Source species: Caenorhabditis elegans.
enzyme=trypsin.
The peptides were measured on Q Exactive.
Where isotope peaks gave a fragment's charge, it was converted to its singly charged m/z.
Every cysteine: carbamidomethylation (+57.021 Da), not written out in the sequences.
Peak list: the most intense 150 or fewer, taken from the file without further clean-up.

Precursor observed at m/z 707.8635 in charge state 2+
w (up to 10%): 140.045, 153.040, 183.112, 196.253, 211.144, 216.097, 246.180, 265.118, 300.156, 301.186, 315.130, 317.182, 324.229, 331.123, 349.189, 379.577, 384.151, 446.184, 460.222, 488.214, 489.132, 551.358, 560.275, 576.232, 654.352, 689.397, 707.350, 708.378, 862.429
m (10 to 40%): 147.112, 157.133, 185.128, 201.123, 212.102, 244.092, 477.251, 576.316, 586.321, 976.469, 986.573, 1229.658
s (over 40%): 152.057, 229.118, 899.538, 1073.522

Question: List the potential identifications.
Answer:
  EVIPNFEPQDVK - almost certain, 99%

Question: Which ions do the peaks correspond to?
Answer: y1 147.112, y2 246.180, y5 586.321, y7 862.429, y8 976.469, y9 1073.522, b2 229.118, a2 201.123, internal-PNFE 488.214

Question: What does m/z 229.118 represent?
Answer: The signal at m/z 229.118 is annotated b2: the first 2 residues (EV), charge 1+.